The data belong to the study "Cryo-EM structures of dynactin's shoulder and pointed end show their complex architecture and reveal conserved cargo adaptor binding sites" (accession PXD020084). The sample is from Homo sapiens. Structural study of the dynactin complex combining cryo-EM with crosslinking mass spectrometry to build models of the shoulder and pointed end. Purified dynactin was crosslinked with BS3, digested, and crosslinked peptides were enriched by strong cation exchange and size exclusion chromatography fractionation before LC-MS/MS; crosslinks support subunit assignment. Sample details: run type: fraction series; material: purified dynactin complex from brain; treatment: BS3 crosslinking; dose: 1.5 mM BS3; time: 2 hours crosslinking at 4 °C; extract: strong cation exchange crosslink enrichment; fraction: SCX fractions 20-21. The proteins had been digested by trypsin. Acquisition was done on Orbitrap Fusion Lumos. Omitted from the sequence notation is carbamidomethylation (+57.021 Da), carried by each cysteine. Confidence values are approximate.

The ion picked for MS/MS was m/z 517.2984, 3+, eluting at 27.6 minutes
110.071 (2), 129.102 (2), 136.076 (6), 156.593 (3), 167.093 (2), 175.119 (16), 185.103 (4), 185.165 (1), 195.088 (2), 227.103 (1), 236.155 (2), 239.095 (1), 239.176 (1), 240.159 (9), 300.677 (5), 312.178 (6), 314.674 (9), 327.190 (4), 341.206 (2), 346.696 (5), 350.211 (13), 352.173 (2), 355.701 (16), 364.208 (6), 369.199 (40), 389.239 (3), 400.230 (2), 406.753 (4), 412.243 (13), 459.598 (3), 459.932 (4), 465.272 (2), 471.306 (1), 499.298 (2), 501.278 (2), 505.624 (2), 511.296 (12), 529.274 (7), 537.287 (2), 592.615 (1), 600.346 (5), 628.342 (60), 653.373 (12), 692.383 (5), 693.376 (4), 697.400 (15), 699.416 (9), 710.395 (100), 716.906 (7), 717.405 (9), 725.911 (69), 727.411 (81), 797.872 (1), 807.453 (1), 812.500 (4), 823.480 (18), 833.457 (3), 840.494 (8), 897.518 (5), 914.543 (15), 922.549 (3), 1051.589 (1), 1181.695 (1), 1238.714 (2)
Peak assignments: 175.119: y1, 710.395: y6, 355.701: y6^2, 823.480: y7, 412.243: y7^2, 727.411: b7, 364.208: b7^2, 840.494: b8, 692.383: y6-H2O, 346.696: y6-H2O^2, 653.373: y12-NH3^2, 312.178: b6-NH3^2, 699.416: a7, 812.500: a8, 511.296: p-H2O^3, 110.071: imm H
Best match: LNLGKNSLTHISPR [60%]; other [40%]
Neutral mass: 1548.873 Da